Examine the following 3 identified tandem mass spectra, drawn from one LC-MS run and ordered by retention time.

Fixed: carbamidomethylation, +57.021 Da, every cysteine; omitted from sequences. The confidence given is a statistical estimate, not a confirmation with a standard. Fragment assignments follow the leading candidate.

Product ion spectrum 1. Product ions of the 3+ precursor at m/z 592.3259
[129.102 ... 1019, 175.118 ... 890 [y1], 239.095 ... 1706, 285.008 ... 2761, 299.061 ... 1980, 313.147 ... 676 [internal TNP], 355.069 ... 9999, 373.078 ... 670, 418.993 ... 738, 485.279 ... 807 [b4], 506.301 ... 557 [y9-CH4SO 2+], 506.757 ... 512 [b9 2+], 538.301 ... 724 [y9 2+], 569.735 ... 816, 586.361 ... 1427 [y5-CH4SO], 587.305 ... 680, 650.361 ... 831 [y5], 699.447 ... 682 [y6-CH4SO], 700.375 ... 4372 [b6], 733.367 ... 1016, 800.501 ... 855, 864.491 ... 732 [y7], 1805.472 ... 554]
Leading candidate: RQSITNPNTIM[+15.9949]SIKR
Match confidence: 0.90
Not ruled out: none found
Bond coverage: 6 of 14
From protein: Chaperone protein DnaK (dnaK, A0ABN3ZBE7)

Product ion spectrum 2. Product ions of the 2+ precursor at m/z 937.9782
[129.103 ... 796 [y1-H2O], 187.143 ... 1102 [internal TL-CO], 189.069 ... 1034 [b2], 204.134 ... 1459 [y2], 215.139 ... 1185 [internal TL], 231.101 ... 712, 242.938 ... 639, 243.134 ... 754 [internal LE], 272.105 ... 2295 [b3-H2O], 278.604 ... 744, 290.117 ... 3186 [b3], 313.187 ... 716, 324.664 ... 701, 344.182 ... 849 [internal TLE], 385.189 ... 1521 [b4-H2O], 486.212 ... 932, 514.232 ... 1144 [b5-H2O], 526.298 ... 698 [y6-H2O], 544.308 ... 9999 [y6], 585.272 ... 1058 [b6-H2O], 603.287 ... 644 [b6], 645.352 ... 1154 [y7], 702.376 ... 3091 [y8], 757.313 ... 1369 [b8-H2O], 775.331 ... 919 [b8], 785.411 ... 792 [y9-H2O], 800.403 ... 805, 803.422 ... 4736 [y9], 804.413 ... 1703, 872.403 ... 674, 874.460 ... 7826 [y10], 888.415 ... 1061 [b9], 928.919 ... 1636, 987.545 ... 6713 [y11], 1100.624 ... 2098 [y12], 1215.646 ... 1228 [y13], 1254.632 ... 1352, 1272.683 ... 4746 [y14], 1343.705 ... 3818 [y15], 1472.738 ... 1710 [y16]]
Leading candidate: GMTLEAGDIIATGTPSGVGK
Match confidence: 0.99
Not ruled out: none found
Bond coverage: 14 of 19
From protein: Catabolic enzyme (BATR1942_02990, A0ABM5LUX2)

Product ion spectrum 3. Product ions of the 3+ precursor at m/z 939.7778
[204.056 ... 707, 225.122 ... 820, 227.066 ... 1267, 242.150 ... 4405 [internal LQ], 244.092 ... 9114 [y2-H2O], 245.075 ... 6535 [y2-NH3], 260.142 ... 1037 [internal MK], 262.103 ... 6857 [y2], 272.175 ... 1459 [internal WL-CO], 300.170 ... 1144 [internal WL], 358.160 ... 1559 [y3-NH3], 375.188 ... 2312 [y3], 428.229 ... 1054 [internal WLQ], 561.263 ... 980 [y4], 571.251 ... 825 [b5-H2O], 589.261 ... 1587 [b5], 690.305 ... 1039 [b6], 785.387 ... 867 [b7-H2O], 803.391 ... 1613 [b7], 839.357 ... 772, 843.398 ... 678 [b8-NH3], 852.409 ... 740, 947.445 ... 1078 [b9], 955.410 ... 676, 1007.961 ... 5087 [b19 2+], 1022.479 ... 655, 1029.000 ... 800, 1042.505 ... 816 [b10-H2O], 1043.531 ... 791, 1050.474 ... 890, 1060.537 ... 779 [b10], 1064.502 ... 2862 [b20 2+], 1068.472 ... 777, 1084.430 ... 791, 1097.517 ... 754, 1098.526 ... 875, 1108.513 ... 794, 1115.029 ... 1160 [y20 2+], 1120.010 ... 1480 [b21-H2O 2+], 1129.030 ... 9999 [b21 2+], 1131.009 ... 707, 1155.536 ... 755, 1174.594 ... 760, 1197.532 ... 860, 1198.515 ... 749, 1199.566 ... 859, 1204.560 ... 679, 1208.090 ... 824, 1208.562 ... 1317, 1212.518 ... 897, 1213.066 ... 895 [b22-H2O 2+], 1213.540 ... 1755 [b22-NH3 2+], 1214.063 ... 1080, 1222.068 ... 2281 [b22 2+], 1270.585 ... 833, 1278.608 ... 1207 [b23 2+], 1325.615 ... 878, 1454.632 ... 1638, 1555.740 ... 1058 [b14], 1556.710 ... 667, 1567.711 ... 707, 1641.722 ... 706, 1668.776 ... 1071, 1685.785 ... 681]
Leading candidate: AEMKETLGSLLNMHETGGDIEWLQD
Match confidence: 0.90
Not ruled out: none found
Bond coverage: 11 of 24
From protein: Acetyl-coenzyme A carboxylase carboxyl transferase subunit beta (accD, A0ABM5LZR9)

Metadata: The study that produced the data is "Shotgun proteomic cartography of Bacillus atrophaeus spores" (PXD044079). Sample from Bacillus atrophaeus ATCC 9372. The sample: strain: ATCC 9372; material: spores; extract: SDS-PAGE single band, trypsin digest. The digest was prepared with trypsin. Instrument: Q Exactive HF.